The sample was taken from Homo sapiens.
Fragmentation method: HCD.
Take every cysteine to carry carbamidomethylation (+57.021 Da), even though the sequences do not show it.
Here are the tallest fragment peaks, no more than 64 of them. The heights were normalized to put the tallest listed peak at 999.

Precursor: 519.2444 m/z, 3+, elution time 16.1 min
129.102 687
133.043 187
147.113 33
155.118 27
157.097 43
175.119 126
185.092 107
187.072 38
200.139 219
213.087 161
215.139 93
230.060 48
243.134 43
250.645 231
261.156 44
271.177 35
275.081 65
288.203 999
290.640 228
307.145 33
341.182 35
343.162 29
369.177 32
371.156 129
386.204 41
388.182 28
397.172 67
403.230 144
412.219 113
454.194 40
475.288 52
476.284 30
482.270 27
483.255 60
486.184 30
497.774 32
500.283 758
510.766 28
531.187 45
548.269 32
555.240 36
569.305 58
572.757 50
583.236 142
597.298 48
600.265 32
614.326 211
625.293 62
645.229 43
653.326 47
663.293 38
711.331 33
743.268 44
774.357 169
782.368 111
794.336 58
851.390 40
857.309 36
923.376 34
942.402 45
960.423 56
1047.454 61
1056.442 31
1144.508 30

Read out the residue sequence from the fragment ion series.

The precursor ion (m/z 519.2444, charge 3+) has a neutral mass of 1554.711 Da.

y series, C-terminal end first, starting from the mass of water plus a proton (19.018):
y1 175.119: +156.101 = R
y2 288.203: +113.084 = L/I
y3 403.230: +115.027 = D
y4 500.283: +97.053 = P
y5 614.326: +114.043 = N
y6 774.357: +160.031 = C(+57.02)
y? 960.423: +186.066 = a gap that may be W, or A + D, or E + G (this step gives no order)
y? 1047.454: +87.031 = S
y? 1144.508: +97.054 = P
Remaining mass between the last y ion and MH+: 411.21 = an unresolved gap

b ions read from the N-terminal end; the starting point is a proton (1.007):
b2 200.139: +199.132 = a gap that may be A + K (this step gives no order)
b4 412.219: +212.080 = a gap that may be D + P (this step gives no order)
b? 653.326: +241.107 = an unresolved gap
b? 782.368: +129.042 = E
b? 942.402: +160.034 = C(+57.02)
b? 1056.442: +114.040 = N

b 653.326 plus y 960.423 differs from the neutral mass plus two protons by 57.02 = G

Result: <199.132><212.080>PSGECNPDLR, incomplete where a mass is shown. Leu and Ile weigh the same, so both are written L.

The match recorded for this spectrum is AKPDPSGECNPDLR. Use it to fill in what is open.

Gap 199.132 -> AK (199.132)
Gap 212.080 -> PD (212.080)
Whole peptide: calculated 1554.710 Da, measured 1554.711.

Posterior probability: 0.98
Identified fragments:
133.043  immonium C(cam)
157.097  int(PS-CO)
175.119  y1
185.092  int(PS)
187.072  int(GE)
200.139  b2
213.087  int(PD)
250.645  y4++
271.177  y2-NH3
275.081  int(CN)
288.203  y2
341.182  int(KPD)
371.156  int(PSGE)
386.204  y3-NH3
397.172  int(PDPS)
403.230  y3
412.219  b4
454.194  int(PDPSG)
482.270  y4-H2O
483.255  y4-NH3
500.283  y4
531.187  int(PSGEC)
572.757  y10++
583.236  int(PDPSGE)
597.298  y5-NH3
614.326  y5
645.229  int(PSGECN)
653.326  b7
774.357  y6
782.368  b8
942.402  b9
960.423  y8
1047.454  y9
1056.442  b10
1144.508  y10